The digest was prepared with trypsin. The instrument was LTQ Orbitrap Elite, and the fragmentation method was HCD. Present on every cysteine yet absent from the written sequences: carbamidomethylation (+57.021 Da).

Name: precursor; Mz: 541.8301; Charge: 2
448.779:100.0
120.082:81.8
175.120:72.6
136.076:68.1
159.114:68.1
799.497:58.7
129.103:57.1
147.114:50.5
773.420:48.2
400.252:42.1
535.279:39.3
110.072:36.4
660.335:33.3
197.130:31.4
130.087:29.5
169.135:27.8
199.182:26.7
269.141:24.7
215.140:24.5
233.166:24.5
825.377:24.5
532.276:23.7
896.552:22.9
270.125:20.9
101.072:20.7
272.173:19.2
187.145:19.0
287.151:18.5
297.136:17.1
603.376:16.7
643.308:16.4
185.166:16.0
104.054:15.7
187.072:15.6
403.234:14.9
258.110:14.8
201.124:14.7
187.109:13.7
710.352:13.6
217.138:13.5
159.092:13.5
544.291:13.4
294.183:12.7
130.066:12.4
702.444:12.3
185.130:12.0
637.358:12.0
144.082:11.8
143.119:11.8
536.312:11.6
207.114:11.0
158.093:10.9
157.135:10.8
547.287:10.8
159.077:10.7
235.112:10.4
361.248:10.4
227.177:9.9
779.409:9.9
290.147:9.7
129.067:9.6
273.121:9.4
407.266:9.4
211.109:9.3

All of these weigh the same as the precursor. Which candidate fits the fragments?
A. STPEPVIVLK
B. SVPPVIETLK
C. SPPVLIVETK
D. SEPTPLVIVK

SVPPVIETLK, choice B. The matched b and y ions number 1 for A, 9 for B, 2 for C and 1 for D.

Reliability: 0.99
Matched peaks: 448.779 [y8 2+]; 159.114 [a2]; 799.497 [y7]; 129.103 [y1-H2O]; 147.114 [y1]; 400.252 [y7 2+]; 130.087 [y1-NH3]; 896.552 [y8]; 603.376 [y5]; 187.109 [b2]; 294.183 [int(VPP)]; 702.444 [y6]; 637.358 [int(PPVIET)]; 536.312 [int(PPVIE)]; 361.248 [y3]; 407.266 [int(PPVI)]